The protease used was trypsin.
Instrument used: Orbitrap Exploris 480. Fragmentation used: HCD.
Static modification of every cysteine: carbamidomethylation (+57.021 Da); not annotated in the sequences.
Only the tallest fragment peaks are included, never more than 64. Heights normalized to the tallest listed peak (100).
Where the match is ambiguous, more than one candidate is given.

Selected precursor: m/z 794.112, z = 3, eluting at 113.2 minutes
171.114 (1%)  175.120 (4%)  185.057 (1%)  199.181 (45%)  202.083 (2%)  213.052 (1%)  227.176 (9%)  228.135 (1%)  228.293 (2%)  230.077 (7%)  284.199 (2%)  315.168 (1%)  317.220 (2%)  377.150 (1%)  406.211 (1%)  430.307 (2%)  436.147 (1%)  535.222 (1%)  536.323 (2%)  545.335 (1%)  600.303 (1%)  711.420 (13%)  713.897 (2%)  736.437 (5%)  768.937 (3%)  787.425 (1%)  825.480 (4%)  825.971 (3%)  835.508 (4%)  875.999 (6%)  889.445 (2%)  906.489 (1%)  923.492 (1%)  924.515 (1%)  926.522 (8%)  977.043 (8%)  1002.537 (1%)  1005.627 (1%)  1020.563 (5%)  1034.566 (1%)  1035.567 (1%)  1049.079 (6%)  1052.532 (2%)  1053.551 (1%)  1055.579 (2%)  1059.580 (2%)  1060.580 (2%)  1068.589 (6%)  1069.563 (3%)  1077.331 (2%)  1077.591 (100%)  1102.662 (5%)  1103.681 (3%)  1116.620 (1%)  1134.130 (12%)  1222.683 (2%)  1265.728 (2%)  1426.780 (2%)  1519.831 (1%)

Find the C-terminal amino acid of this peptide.
R, arginine.

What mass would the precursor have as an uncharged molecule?
From (m/z − 1.00728) × 3 we get 2379.314 Da.

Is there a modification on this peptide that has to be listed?
Negative.

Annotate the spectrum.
[(171.11, "int(IG)"), (175.12, "y1"), (199.18, "a2"), (202.08, "int(GGS)"), (227.18, "b2"), (228.14, "int(IGG)"), (284.20, "b3"), (315.17, "int(IGGS)"), (406.21, "y3-NH3"), (536.32, "y4"), (711.42, "y12++"), (736.44, "y6"), (768.94, "y13++"), (825.48, "y14++"), (835.51, "y7"), (876.00, "y15++"), (926.52, "y16++"), (977.04, "y17++"), (1005.63, "y9"), (1020.56, "y18++"), (1049.08, "y19++"), (1068.59, "y20-H2O++"), (1077.59, "y20++"), (1102.66, "y10"), (1134.13, "y21++"), (1265.73, "y11"), (1519.83, "y13-NH3")]

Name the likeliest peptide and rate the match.
IIGGSTTTIDRYPGIVSLLFTR
How sure: almost certain, 99%
Alternative assignments: none found

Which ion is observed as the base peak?
m/z 1077.591 is due to y20++, that is, the last 20 residues (GGSTTTIDRYPGIVSLLFTR), charge 2+.

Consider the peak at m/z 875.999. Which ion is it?
m/z 875.999 is identified as y15++, representing the last 15 residues (TIDRYPGIVSLLFTR), charge 2+.

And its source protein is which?
Trypsin alkaline A-like protein (A0A1L6UW50), residues 22 to 43; the same sequence is also encoded elsewhere (other genes: 3).

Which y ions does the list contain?
y1, y4, y6, y7, y9, y10, y11, y12, y13, y14, y15, y16, y17, y18, y19, y20 and y21.